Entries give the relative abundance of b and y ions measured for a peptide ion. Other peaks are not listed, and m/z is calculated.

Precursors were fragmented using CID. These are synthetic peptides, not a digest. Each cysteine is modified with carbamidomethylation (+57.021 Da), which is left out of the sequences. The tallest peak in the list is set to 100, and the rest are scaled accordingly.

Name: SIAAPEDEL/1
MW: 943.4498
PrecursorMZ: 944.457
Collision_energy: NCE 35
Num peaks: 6
569.2930 2 b6
602.2668 100 y5
673.3039 31 y6
684.3199 5 b7
744.3410 17 y7
813.3625 15 b8

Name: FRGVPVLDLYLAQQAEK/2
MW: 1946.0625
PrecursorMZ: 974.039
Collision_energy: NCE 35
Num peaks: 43
276.1554 1 y2
304.1768 4 b2
347.1925 6 y3
361.1983 2 b3
460.2667 19 b4
475.2511 7 y4
475.7507 2 y8(2+)
499.2951 2 b9(2+)
557.3195 2 b5
580.8268 2 b10(2+)
589.8062 1 y10(2+)
603.3097 8 y5
637.3688 1 b11(2+)
646.3483 2 y11(2+)
656.3879 12 b6
672.8873 3 b12(2+)
674.3468 24 y6
695.8824 1 y12(2+)
744.4089 2 y13(2+)
769.4719 23 b7
787.4308 26 y7
793.9431 1 y14(2+)
800.9459 6 b14(2+)
822.4538 5 y15(2+)
836.4645 11 b15(2+)
884.4988 100 b8
900.9858 12 b16(2+)
950.4942 20 y8
997.5829 21 b9
1063.5782 73 y9
1160.6462 39 b10
1178.6052 16 y10
1273.7303 43 b11
1291.6892 11 y11
1344.7675 40 b12
1390.7577 2 y12
1472.8260 29 b13
1487.8104 32 y13
1586.8788 2 y14
1600.8846 16 b14
1643.9003 11 y15
1671.9218 17 b15
1800.9644 10 b16

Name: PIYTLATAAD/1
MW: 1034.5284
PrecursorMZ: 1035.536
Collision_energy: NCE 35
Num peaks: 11
374.2074 5 b3
475.2551 5 b4
561.2878 2 y6
588.3392 12 b5
659.3763 48 b6
662.3356 5 y7
760.4240 33 b7
825.3989 5 y8
831.4611 67 b8
902.4982 100 b9
938.4829 2 y9

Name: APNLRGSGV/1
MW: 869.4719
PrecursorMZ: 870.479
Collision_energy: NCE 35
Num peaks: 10
283.1401 6 b3
396.2242 19 b4
475.2623 13 y5
552.3253 100 b5
588.3464 28 y6
609.3467 9 b6
696.3787 9 b7
702.3893 43 y7
753.4002 36 b8
799.4421 8 y8

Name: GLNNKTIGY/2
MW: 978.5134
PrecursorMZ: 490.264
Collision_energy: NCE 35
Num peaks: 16
171.1128 9 b2
182.0812 26 y1
239.1026 65 y2
285.1557 3 b3
352.1867 11 y3
399.1987 9 b4
405.2112 53 y7(2+)
453.2344 7 y4
461.7533 2 y8(2+)
527.2936 6 b5
581.3293 9 y5
628.3413 14 b6
695.3723 16 y6
741.4254 100 b7
798.4468 40 b8
809.4152 48 y7

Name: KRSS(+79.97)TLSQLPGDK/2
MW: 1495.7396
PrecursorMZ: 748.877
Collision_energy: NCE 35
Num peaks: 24
262.1397 2 y2
285.2033 5 b2
319.1612 2 y3
329.1819 3 y6(2+)
372.2354 2 b3
416.2140 44 y4
479.7638 1 y9(2+)
484.7317 1 b8(2+)
529.2980 9 y5
539.2338 2 b4
541.2737 4 b9(2+)
563.2630 1 y10(2+)
589.8001 2 b10(2+)
618.3109 7 b11(2+)
657.3566 6 y6
675.8243 100 b12(2+)
684.8296 4 y12(2+)
840.3975 3 b7
857.4727 3 y8
958.5204 2 y9
968.4561 8 b8
1081.5402 36 b9
1212.5508 5 y11
1350.6414 3 b12

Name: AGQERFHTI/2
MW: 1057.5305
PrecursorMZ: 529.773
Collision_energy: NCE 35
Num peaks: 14
233.1496 10 y2
257.1244 1 b3
370.2085 3 y3
386.1670 3 b4
413.7014 33 b7(2+)
464.2252 100 b8(2+)
465.7432 6 y7(2+)
494.2540 3 y8(2+)
517.2769 2 y4
542.2681 5 b5
673.3780 6 y5
689.3365 7 b6
802.4206 3 y6
826.3954 23 b7

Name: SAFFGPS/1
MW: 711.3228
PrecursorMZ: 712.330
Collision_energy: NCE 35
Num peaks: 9
203.1026 7 y2
260.1241 11 y3
306.1448 20 b3
407.1925 68 y4
453.2133 36 b4
510.2347 100 b5
554.2609 44 y5
607.2875 9 b6
625.2980 1 y6

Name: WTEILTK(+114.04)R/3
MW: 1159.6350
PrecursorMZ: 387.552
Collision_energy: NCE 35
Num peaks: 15
175.1190 36 y1
209.1321 5 y2(2+)
259.6559 56 y3(2+)
288.1343 21 b2
316.1979 33 y4(2+)
372.7400 55 y5(2+)
417.2568 45 y2
437.2613 25 y6(2+)
487.7851 51 y7(2+)
493.7689 3 b7(2+)
518.3045 100 y3
530.2609 44 b4
631.3886 9 y4
643.3450 10 b5
744.4727 4 y5

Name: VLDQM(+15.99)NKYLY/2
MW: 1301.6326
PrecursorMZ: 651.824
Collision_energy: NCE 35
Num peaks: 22
213.1598 4 b2
295.1652 20 y2
328.1867 3 b3
423.2129 4 b7(2+)
424.2046 6 y6(2+)
456.2453 3 b4
458.2286 4 y3
488.2339 15 y7(2+)
504.7446 54 b8(2+)
545.7473 7 y8(2+)
561.2866 100 b9(2+)
586.3235 5 y4
602.2894 5 y9(2+)
603.2807 5 b5
700.3665 4 y5
717.3236 4 b6
845.4186 9 b7
847.4019 4 y6
975.4604 4 y7
1008.4819 53 b8
1090.4874 10 y8
1121.5659 31 b9

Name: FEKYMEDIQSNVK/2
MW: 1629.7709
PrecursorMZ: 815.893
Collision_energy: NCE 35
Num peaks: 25
277.1183 3 b2
360.2242 2 y3
405.2133 10 b3
447.2562 11 y4
466.7378 1 y8(2+)
532.2581 1 y9(2+)
568.2766 31 b4
575.3148 13 y5
592.7682 1 b9(2+)
677.8372 100 y11(2+)
688.3988 29 y6
699.3171 14 b5
742.3585 12 y12(2+)
803.4258 28 y7
828.3597 11 b6
932.4683 35 y8
943.3866 15 b7
1056.4707 11 b8
1063.5088 65 y9
1184.5293 10 b9
1226.5721 68 y10
1271.5613 3 b10
1354.6671 5 y11
1385.6042 2 b11
1484.6726 6 b12